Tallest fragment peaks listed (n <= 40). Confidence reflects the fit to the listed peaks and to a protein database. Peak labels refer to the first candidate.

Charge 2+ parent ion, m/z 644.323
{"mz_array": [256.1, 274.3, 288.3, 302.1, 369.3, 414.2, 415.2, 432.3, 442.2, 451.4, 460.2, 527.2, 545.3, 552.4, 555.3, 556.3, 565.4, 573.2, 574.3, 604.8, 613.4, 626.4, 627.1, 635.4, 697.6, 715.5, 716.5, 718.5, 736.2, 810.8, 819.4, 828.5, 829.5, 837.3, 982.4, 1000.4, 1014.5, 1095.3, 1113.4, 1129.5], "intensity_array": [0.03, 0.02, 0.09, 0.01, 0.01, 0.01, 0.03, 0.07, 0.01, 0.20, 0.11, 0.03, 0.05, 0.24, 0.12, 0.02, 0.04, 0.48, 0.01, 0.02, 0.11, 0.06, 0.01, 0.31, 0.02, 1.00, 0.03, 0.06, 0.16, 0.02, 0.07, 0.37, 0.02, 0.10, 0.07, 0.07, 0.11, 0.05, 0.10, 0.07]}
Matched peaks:
715.5 y5
573.2 b5
828.5 y6
635.4 prec-H2O²⁺
552.4 y4
451.4 y3
736.2 b6
555.3 b5-H2O
1014.5 y7
460.2 b4
837.3 b7
1113.4 b9
288.3 y2
819.4 b7-H2O
432.3 a4
1129.5 y8
1000.4 b8
982.4 b8-H2O
718.5 b6-H2O
545.3 a5
1095.3 b9-H2O
565.4 y8²⁺
716.5 y5 isotope
256.1 b3-H2O
829.5 y6 isotope
556.3 b5-H2O isotope
442.2 b4-H2O
574.3 b5 isotope
Proposed sequence: GTDWIYTYLR
Reliability: 99%
Modifications: none
Theoretical neutral mass: 1286.6295 Da
Matched intensity: 92%
Order not fixed by the main ion series: G1-T2

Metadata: Organisms in this study: Bathymodiolus thermophilus and Bathymodiolus azoricus. Sample details: material: gill tissue. Proteolysis was carried out with trypsin. Fragment tolerance: 0.5 m/z.